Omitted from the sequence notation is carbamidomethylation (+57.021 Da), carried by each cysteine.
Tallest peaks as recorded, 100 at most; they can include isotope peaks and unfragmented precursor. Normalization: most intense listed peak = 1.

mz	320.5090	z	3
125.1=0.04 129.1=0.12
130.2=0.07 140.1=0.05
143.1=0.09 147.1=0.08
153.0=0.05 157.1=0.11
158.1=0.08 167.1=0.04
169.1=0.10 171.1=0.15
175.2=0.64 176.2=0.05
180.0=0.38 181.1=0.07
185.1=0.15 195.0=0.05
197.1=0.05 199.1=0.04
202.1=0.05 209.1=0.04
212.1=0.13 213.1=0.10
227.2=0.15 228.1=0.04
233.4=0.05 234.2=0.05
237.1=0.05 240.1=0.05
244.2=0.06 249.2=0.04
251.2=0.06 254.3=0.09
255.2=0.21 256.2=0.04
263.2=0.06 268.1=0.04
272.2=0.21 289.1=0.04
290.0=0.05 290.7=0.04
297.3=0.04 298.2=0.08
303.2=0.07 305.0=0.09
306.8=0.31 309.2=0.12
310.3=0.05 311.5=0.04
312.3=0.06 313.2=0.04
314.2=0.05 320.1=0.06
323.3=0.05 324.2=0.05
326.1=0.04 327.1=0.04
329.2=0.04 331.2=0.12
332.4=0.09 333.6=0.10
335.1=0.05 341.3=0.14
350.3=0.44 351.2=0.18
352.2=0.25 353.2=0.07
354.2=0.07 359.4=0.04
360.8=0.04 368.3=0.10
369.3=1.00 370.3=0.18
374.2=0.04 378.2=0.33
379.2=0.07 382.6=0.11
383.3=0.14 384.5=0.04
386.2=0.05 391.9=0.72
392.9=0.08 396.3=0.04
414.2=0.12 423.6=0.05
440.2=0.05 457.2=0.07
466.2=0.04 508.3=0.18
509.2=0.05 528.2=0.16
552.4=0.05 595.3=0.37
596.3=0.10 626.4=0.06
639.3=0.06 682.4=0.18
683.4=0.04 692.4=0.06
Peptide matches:
1. LM(ox)SSRPPR: high
Molecular formula: C39H70N14O12S
Calculated mass: 958.5018 Da
Intensity explained: 28%
Neutral mass: 958.505 Da
Order not fixed by the main ion series: L1-M2, S4-R5
Fragment ions:
- 175.2: y1
- 272.2: y2
- 369.3: y3
- 306.8: y5^2
- 350.3: y6^2
- 157.1: y1-H2O
- 352.2: y3-NH3
- 353.2: y3-NH3 isotope
- 370.3: y3 isotope

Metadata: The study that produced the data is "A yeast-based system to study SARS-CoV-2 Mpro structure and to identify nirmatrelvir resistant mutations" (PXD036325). Organisms in this study: Saccharomyces cerevisiae and Caenorhabditis elegans. Recorded for this sample: strain: BY4741 pdr5 deletion; material: whole-cell lysate; medium: SC-Ura with 2% galactose; time: 6 h galactose induction. Measurements were performed with Orbitrap Fusion Lumos as the instrument. MS2 resolution: low (0.5 m/z tolerance).